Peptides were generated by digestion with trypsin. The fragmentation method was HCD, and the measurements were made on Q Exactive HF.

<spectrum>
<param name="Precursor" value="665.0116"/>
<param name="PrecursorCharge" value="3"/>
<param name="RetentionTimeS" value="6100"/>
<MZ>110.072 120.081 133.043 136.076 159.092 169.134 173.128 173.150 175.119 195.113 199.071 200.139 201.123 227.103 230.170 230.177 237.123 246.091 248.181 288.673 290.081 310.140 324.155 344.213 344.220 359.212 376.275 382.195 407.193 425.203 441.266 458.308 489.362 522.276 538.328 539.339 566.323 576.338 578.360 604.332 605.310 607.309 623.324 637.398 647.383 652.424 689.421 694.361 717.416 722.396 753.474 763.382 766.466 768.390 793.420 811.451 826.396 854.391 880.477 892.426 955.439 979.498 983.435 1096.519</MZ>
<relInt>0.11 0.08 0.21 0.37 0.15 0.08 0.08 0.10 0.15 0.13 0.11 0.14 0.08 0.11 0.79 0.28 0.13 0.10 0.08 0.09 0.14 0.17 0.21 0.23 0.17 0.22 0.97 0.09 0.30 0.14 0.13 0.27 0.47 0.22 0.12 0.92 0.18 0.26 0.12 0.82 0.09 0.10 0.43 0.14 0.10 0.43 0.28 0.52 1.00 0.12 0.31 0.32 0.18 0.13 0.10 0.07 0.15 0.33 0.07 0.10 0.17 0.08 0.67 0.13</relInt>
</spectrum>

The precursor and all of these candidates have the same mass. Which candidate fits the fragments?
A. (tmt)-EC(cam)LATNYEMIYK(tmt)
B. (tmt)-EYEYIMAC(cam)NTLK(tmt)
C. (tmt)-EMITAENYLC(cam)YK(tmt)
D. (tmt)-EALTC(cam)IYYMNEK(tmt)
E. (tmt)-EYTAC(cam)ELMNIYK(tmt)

Answer: E
Matched b and y ions per candidate: 4 for A, 4 for B, 3 for C, 2 for D and 11 for E.

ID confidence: 99%
Fragment annotation: 133.04 -> C(cam) immonium, 136.08 -> Y immonium, 230.17 -> tag ion, 359.21 -> b1, 376.28 -> y1, 522.28 -> b2, 539.34 -> y2, 605.31 -> b3-H2O, 623.32 -> b3, 652.42 -> y3, 694.36 -> b4, 766.47 -> y4, 826.40 -> a5, 854.39 -> b5, 880.48 -> y5-NH3, 955.44 -> a6, 983.44 -> b6, 1096.52 -> b7